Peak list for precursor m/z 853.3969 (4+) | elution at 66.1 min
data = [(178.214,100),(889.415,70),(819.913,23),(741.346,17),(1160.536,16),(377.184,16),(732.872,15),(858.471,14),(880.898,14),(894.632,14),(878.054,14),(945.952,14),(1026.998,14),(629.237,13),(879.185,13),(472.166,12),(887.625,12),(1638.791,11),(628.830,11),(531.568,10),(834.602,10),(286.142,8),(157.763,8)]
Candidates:
* [Acetyl]-AEEQEFTQLC[Carbamidomethyl]K[GG]LPAQPSHPHC[Carbamidomethyl]VNNTYR 60%
* other 40%
Peak identities: int. FTQ at 377.184 | b5 at 629.237 | y12++ at 741.346 | y15-NH3++ at 880.898 | y15++ at 889.415 | y16++ at 945.952 | y9 at 1160.536

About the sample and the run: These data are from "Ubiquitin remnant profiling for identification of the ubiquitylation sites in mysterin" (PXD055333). Taxon: Homo sapiens. HEK293T lysates trypsin-digested; K-ε-GG ubiquitin remnant peptides enriched (PTMScan kit); EASY-nLC 1200 C18 120-min gradient; Orbitrap Fusion Lumos DDA, HCD 30%. Recorded for this sample: strain: HEK293T; material: cells; extract: K-ε-GG ubiquitin remnant peptide enrichment. Cleaved with trypsin. Instrument = Orbitrap Fusion Lumos; fragmentation = HCD.